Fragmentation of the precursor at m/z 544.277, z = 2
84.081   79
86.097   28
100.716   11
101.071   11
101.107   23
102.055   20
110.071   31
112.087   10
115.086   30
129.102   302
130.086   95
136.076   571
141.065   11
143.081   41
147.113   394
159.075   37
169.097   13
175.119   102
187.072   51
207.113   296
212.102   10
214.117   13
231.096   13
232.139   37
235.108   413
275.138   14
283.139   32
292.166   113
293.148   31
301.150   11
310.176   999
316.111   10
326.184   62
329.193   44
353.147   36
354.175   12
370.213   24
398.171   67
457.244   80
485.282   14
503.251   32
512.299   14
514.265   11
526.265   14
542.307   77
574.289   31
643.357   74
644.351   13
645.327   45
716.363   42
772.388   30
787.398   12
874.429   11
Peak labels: 112.087 is imm(R-NH3); 115.086 is a(2); 143.081 is b(2); 175.119 is y(1); 214.117 is b(3); 232.139 is y(2); 283.139 is b(4)-H2O; 301.150 is b(4); 354.175 is b(5)-H2O; 503.251 is y(5); 514.265 is b(7); 574.289 is y(6); 645.327 is y(7); 716.363 is y(8); 787.398 is y(9); 874.429 is y(10)
Top candidate: AAASAAAAGVDGR [probable, 90%]
Monoisotopic mass: 1086.5418 Da; Share of listed intensity explained: 10%; Backbone bonds with an ion: 9 of 12; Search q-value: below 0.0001; Source protein: SAM-dependent methyltransferase (FRAAL3775, Q0RJ94); Location: 86-98; Taxon: Frankia alni; Precursor neutral mass: 1086.539 Da

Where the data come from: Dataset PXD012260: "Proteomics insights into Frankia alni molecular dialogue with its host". The sample is from Frankia alni ACN14a. Sample details: strain: ACN14a. The enzyme used for digestion was trypsin. The data come from Q Exactive.